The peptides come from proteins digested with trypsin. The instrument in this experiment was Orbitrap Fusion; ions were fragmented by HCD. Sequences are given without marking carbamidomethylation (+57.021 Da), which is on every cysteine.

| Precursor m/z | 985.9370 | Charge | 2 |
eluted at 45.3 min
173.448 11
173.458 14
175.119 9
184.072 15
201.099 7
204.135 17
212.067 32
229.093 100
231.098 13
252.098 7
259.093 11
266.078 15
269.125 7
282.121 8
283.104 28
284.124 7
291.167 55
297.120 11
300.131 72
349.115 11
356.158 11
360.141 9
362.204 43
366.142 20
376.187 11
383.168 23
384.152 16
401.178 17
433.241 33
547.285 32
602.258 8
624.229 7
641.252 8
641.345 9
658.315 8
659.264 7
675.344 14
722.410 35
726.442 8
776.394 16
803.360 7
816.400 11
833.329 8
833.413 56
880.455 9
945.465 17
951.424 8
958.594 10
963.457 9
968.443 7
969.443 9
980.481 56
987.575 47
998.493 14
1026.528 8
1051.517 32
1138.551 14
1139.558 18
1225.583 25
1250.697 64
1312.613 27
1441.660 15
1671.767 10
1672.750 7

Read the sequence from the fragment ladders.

The 2+ precursor at m/z 985.9370 corresponds to a neutral mass of 1969.859 Da.

y ladder from the C-terminus, baseline water + proton = 19.018:
y2 204.135: +185.117 = possibly G + K (order not shown)
y3 291.167: +87.032 = S
y4 362.204: +71.037 = A
y5 433.241: +71.037 = A
y6 547.285: +114.044 = N
y7 675.344: +128.059 = Q
y8 776.394: +101.050 = T
y9 833.413: +57.019 = G
y10 980.481: +147.068 = F
y11 1051.517: +71.036 = A
y12 1138.551: +87.034 = S
y13 1225.583: +87.032 = S
y14 1312.613: +87.030 = S
y15 1441.660: +129.047 = E
MH+ minus the last y ion: 529.21 = an unassigned stretch

The b series is read from the N-terminus and starts from a proton (1.007):
b2 229.093: +228.086 = possibly M + P, or N + N (order not shown)
b3 300.131: +71.038 = A
b4 401.178: +101.047 = T
b6 659.264: +258.086 = tentatively E + E
b8 833.329: +174.065 = tentatively S + S

Across the two ladders, b 401.178 to the complement of y 1441.660: 129.04 = E

Combined: (228.086 Da)ATEESSSAFGTQNAAS(185.117 Da). These steps give only the mass of each gap.

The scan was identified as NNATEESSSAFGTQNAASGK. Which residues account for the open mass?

Gap 228.086 -> NN (228.086)
Gap 185.117 -> GK (185.116)
The peptide's calculated mass is 1969.861 Da.

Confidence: 99%
Peak labels: 201.099 (a2) | 204.135 (y2) | 212.067 (b2-NH3) | 229.093 (b2) | 231.098 (int(TE)) | 259.093 (int(EE)) | 282.121 (b3-H2O) | 283.104 (b3-NH3) | 291.167 (y3) | 300.131 (b3) | 360.141 (int(TEE)) | 362.204 (y4) | 383.168 (b4-H2O) | 384.152 (b4-NH3) | 401.178 (b4) | 433.241 (y5) | 547.285 (y6) | 641.252 (b6-H2O) | 658.315 (y7-NH3) | 659.264 (b6) | 675.344 (y7) | 776.394 (y8) | 833.329 (b8) | 833.413 (y9) | 963.457 (y10-NH3) | 980.481 (y10) | 1051.517 (y11) | 1138.551 (y12) | 1139.558 (y12 isotope) | 1225.583 (y13) | 1312.613 (y14) | 1441.660 (y15)